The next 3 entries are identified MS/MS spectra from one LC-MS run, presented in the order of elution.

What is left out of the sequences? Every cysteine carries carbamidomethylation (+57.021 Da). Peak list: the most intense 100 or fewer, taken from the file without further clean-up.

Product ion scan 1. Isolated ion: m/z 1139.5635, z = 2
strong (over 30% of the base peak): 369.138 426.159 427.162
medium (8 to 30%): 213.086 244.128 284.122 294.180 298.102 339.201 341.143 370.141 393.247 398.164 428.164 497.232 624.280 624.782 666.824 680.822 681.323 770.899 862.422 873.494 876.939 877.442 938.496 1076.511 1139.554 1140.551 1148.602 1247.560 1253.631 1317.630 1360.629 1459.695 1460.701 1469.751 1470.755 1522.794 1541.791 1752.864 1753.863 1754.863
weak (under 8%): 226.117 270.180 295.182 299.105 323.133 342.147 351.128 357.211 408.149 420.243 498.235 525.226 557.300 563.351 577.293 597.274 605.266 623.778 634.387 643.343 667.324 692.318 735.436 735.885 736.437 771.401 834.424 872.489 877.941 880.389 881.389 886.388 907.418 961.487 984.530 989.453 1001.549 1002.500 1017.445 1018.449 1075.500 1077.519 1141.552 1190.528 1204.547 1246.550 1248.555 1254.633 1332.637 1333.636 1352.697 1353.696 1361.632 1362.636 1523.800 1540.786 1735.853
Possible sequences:
1. DKLGYDGLVISDALNM[Oxidation]HSVSK: highly likely, 90%
Identified fragments: b2-H2O (226.117), b2 (244.128), b3-H2O (339.201), b3 (357.211), y4 (420.243), y5 (557.300), b5 (577.293), b6 (692.318), a8 (834.424), b8 (862.422), y9-CH4SO (938.496), b9 (961.487), y9 (1002.500), precursor++ (1139.554), y11-CH4SO (1140.551), y11-CH4SO isotope (1141.552), y11 (1204.547), y12-CH4SO (1253.631), y12-CH4SO isotope (1254.633), y12 (1317.630), y13-CH4SO (1352.697), y13-CH4SO isotope (1353.696)

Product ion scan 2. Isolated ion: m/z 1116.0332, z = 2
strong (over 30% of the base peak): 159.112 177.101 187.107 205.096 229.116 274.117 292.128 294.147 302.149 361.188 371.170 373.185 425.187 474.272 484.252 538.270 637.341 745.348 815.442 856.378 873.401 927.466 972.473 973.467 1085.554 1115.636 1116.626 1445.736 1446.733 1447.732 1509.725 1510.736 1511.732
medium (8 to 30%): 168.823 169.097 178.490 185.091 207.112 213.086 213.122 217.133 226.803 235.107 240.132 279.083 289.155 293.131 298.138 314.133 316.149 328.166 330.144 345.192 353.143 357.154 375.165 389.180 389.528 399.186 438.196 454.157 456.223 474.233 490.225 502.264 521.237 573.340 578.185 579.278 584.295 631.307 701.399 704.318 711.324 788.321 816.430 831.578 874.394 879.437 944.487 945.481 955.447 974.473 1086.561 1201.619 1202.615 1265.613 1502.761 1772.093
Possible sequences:
1. GFSVETTPFGSIENQVIMM[Oxidation]K: highly likely, 85%
Identified fragments: a2 (177.101), b2 (205.096), b3-H2O (274.117), b3 (292.128), b3 isotope (293.131), y2 (294.147), int(SVE-H2O) (298.138), int(PFG) (302.149), int(SVE) (316.149), y3-CH4SO (361.188), b4-H2O (373.185), int(PFGS) (389.180), y3 (425.187), y4-CH4SO (474.272), int(PFGSI) (502.264), y4 (538.270), y5-CH4SO (573.340), int(PFGSIE) (631.307), y5 (637.341), y6-CH4SO (701.399), b7-H2O (704.318), y7-CH4SO (815.442), y7 (879.437), y8-CH4SO (944.487), y11-CH4SO (1201.619), y11-CH4SO isotope (1202.615), y11 (1265.613), y13-CH4SO (1445.736), y13-CH4SO isotope (1446.733), y13-CH4SO 2nd isotope (1447.732), y13 (1509.725), y13 isotope (1510.736), y13 2nd isotope (1511.732)

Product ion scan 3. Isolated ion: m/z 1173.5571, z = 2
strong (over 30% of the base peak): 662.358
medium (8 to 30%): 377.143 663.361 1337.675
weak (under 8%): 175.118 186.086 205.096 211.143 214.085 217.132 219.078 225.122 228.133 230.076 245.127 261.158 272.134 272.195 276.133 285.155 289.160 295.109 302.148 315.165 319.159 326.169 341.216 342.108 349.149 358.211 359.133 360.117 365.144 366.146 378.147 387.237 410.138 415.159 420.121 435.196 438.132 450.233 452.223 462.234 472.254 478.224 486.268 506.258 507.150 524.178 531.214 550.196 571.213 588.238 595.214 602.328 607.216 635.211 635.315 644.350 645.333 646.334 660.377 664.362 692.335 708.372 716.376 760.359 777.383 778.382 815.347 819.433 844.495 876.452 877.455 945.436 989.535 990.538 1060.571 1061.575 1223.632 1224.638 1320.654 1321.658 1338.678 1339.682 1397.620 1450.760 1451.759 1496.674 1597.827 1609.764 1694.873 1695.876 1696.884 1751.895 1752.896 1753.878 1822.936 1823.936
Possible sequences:
1. NDFM[Oxidation]AGPFINYAIVDPLYNR: almost certain, 99%
Identified fragments: y1 (175.118), int(PL) (211.143), int(PF-CO) (217.132), int(M[Oxidation]A) (219.078), int(IN) (228.133), b2 (230.076), int(PF) (245.127), int(FI) (261.158), y2-NH3 (272.134), y2 (289.160), int(FM[Oxidation]) (295.109), int(GPF) (302.148), int(DPL) (326.169), a3 (349.149), int(PFI) (358.211), b3-H2O (359.133), b3-NH3 (360.117), int(FM[Oxidation]A) (366.146), b3 (377.143), b3 isotope (378.147), int(DFM[Oxidation]) (410.138), y3-NH3 (435.196), y3 (452.223), int(INYA) (462.234), int(PFIN) (472.254), b4-NH3 (507.150), b4 (524.178), b5-CH4SO (531.214), b6-CH4SO (588.238), b5 (595.214), b6-NH3 (635.211), int(PFINY) (635.315), y5-NH3 (645.333), y5-NH3 isotope (646.334), y5 (662.358), y5 isotope (663.361), y5 2nd isotope (664.362), y6-NH3 (760.359), y6 (777.383), y6 isotope (778.382), y7 (876.452), y7 isotope (877.455), b9-CH4SO (945.436), y8 (989.535), y8 isotope (990.538), y9 (1060.571), y9 isotope (1061.575), y10 (1223.632), y10 isotope (1224.638), y11-NH3 (1320.654), y11-NH3 isotope (1321.658), y11 (1337.675), y11 isotope (1338.678), y11 2nd isotope (1339.682), y12 (1450.760), y12 isotope (1451.759), y13 (1597.827), y14 (1694.873), y14 isotope (1695.876), y14 2nd isotope (1696.884), y15 (1751.895), y15 isotope (1752.896), y16 (1822.936), y16 isotope (1823.936)

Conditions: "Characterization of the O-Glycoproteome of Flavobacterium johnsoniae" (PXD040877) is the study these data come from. Sample from Flavobacterium johnsoniae UW101. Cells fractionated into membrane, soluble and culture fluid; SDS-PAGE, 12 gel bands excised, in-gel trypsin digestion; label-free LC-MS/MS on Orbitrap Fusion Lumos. Digested with trypsin. Spectrometer: Orbitrap Fusion Lumos.